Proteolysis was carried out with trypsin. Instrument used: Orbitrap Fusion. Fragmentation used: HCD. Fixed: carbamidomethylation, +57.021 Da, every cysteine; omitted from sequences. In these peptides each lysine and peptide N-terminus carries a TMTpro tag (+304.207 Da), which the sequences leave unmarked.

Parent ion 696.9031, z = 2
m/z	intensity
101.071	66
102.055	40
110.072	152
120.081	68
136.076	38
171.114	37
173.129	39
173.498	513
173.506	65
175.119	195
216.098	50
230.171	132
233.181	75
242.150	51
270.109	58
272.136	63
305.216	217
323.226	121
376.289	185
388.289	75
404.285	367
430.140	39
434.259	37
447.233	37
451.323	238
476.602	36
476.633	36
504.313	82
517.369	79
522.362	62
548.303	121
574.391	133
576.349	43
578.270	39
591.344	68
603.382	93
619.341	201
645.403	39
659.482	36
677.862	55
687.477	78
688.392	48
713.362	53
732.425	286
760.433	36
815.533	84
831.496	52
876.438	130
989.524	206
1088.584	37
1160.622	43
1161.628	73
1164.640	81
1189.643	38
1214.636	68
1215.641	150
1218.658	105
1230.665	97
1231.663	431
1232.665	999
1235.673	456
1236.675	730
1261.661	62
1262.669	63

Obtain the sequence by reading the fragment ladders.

Precursor record: m/z 696.9031 | charge 2+ | neutral mass 1391.792 Da.

y ladder from the C-terminus, baseline water + proton = 19.018:
y1 175.119: +156.101 = R
y(n) 447.233: +272.114 = an unresolved gap
y(n) 578.270: +131.037 = M
y(n) 876.438: +298.168 = an unresolved gap
y(n) 989.524: +113.086 = L/I
Whole peptide (MH+) minus the last y ion: 403.27 = V with the terminal +304.21

b series, N-terminal residue first, counted from a proton (1.007):
b1 404.285: +403.278 = V with the terminal +304.21
b2 517.369: +113.084 = L/I
b3 574.391: +57.022 = G
b4 687.477: +113.086 = L/I
b5 815.533: +128.056 = Q

From these steps alone: VLGLQM{272.114}R. Mass does not tell L from I, so L stands for either.

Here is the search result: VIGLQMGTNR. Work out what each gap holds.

Gap 272.114 -> GTN (272.112)
Peptide mass: 1391.788 Da (calculated).

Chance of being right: 99%
Annotation: {"404.29": "b1+", "305.22": "intact tag", "989.52": "y9+", "175.12": "y1+", "376.29": "a1+", "574.39": "b3+", "876.44": "y8+", "815.53": "b5+", "517.37": "b2+", "687.48": "b4+", "101.07": "imm Q", "272.14": "y2-NH3+", "688.39": "p-NH3++", "578.27": "y5+", "447.23": "y4+", "659.48": "a4+"}